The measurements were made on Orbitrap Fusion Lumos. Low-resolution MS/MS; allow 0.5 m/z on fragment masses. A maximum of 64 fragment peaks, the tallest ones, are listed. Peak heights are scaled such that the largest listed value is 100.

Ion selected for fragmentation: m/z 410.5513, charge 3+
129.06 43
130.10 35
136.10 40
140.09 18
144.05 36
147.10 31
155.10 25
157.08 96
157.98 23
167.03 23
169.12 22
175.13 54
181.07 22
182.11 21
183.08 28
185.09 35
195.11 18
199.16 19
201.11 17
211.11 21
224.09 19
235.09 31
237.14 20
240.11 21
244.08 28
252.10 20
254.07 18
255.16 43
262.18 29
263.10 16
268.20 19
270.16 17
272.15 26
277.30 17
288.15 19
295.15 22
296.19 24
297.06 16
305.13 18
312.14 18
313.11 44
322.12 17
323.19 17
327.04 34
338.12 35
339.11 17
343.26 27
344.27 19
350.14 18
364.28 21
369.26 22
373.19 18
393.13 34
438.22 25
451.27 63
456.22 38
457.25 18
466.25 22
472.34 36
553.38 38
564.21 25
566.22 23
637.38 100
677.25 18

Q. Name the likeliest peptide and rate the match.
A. RT(+79.97)PELPLAPR (good); or RT(+79.97)LILSSGFR (speculative)
More than one peptide fits the precursor and some of the fragments.

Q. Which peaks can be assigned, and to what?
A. a1 = 129.06, y1-H2O = 157.08, b3-H3PO4++ = 169.12, y1 = 175.13, b2-H3PO4 = 240.11, y2 = 272.15, y5++ = 277.30, b2 = 338.12, y3 = 343.26, y4 = 456.22, b4-H3PO4 = 466.25, y5 = 553.38, b4 = 564.21, b5 = 677.25

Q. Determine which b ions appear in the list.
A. b2, b4 and b5.

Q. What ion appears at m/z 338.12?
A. Ion: b2. m/z: 338.12. Corresponds to the first 2 residues (RT), charge 1+.

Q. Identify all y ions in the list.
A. y1, y2, y3, y4 and y5.